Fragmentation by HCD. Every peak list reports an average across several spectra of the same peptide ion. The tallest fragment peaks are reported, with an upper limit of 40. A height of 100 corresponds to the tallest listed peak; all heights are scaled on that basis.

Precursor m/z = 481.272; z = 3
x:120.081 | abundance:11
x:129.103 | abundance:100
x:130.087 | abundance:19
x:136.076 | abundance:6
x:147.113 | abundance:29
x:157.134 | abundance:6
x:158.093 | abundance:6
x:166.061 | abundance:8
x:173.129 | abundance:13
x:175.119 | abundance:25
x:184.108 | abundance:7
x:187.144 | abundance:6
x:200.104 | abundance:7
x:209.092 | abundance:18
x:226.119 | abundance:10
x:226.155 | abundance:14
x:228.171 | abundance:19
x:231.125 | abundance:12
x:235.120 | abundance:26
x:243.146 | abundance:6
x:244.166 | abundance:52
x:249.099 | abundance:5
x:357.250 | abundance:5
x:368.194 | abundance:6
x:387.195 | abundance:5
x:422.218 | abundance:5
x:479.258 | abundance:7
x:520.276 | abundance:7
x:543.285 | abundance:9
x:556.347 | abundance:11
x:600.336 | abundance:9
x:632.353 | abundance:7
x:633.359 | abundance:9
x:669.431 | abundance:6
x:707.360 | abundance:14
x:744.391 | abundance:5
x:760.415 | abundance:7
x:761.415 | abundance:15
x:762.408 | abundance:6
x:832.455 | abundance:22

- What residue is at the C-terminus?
  That is lysine (K).

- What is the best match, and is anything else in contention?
  NKHQQHLAQLPK [99%]

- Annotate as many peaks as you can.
  y1-H2O = 129.10, y1-NH3 = 130.09, y1 = 147.11, b2-NH3 = 226.12, y2-H2O = 226.16, b2 = 243.15, y2 = 244.17, y3 = 357.25, b6++ = 387.20, b8++ = 479.26, b9++ = 543.29, y5 = 556.35, y10++ = 600.34, y6 = 669.43

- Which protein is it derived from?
  CDP-diacylglycerol--serine O-phosphatidyltransferase PssA (pssA, P23830), residues 8 to 19.

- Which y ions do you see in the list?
  y1, y2, y3, y5, y6 and y10.